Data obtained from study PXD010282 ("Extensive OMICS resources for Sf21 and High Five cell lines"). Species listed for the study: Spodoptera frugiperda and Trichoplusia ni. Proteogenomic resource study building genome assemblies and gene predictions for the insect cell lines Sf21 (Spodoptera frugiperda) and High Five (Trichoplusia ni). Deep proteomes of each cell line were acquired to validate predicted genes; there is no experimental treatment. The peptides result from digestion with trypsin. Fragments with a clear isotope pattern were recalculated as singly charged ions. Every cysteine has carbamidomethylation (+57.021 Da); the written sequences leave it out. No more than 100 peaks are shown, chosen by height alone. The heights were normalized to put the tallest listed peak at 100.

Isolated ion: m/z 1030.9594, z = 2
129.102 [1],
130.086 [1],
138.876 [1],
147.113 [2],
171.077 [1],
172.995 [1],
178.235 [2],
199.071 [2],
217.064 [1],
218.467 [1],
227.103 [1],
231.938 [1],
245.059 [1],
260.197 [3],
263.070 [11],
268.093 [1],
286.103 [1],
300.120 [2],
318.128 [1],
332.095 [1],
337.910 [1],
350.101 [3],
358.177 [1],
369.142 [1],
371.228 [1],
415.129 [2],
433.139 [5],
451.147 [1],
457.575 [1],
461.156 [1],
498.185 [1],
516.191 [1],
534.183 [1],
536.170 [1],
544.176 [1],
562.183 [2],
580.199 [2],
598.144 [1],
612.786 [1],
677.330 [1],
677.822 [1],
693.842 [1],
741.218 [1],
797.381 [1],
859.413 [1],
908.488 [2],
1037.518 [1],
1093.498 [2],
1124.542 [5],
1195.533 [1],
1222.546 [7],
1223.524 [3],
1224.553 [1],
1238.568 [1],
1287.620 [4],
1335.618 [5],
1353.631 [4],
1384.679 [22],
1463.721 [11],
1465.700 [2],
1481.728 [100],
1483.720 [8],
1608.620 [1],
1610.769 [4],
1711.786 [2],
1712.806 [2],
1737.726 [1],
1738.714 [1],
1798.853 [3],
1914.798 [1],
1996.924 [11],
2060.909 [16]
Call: M[+15.9949]DSTEPPYSESRFEEIK
Assignment confidence: near certain, 99%
PTMs: oxidation on M1 | Error: -0.1 ppm | Intensity explained: 77% | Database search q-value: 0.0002 | Stretches of unproven order: M1-D2, S11-E15
Ion assignments: 1481.728 (y12), 1384.679 (y11), 2060.909 (precursor), 263.070 (b2), 1463.721 (y12-18), 1124.542 (y9), 433.139 (b4-18), 1287.620 (y10), 1610.769 (y13), 350.101 (b3), 1798.853 (y15), 260.197 (y2), 908.488 (y7), 562.183 (b5-18), 147.113 (y1), 580.199 (b5), 1711.786 (y14), 300.120 (int STE-18), 199.071 (b2-64), 286.103 (b3-64), 1037.518 (y8), 451.147 (b4), 332.095 (b3-18), 1914.798 (b16), 130.086 (y1-17), 129.102 (y1-18), 1737.726 (b15-64), 371.228 (y3-18), 358.177 (int PPY), 245.059 (b2-18), 516.191 (b5-64), 318.128 (int STE), 227.103 (int EP), 797.381 (y13-17^2+)